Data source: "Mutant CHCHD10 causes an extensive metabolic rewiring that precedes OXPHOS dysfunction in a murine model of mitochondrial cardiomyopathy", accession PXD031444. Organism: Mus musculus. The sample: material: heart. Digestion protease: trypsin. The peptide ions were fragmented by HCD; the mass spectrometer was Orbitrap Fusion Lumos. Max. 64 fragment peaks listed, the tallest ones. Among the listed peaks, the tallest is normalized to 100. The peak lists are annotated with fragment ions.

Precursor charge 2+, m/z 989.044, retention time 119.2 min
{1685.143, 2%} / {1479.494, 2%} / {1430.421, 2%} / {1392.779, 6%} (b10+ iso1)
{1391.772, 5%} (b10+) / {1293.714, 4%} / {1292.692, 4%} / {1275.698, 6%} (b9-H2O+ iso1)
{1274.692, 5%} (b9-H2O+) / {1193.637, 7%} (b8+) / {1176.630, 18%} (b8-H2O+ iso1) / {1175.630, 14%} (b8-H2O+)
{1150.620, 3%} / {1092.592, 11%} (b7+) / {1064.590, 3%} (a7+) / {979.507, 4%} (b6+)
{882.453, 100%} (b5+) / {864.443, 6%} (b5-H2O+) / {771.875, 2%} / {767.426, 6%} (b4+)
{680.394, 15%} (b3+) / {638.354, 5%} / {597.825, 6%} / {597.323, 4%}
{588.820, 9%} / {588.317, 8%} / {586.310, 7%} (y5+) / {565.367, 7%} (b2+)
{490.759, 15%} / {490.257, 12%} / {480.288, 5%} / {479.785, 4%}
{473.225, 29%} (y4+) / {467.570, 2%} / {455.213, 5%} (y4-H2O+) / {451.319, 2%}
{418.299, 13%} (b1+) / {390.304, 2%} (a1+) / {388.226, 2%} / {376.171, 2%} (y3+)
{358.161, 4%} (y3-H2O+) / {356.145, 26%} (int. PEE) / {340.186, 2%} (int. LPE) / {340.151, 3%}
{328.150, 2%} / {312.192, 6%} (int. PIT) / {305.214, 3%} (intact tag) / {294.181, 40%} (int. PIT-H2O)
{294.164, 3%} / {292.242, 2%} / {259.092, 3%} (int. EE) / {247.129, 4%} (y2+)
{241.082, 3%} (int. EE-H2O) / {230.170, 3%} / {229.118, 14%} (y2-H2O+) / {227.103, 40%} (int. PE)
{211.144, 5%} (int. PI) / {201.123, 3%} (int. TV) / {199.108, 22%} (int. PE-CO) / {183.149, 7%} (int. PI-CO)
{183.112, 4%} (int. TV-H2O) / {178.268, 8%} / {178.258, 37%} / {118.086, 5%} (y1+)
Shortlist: {"(tmtpro)-LFDSDPITVVLPEEV": "very strong"}
Modifications: a TMTpro tag on the N-terminus
Molecular formula: C85[13C]7H146N16[15N]2O29
Theoretical neutral mass: 1976.0679 Da
Matched intensity: 75%
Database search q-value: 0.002
Source protein: Clusterin (Clu, Q06890)
Location: 408-422
Species: Mus musculus
Termini: one end was not made by the enzyme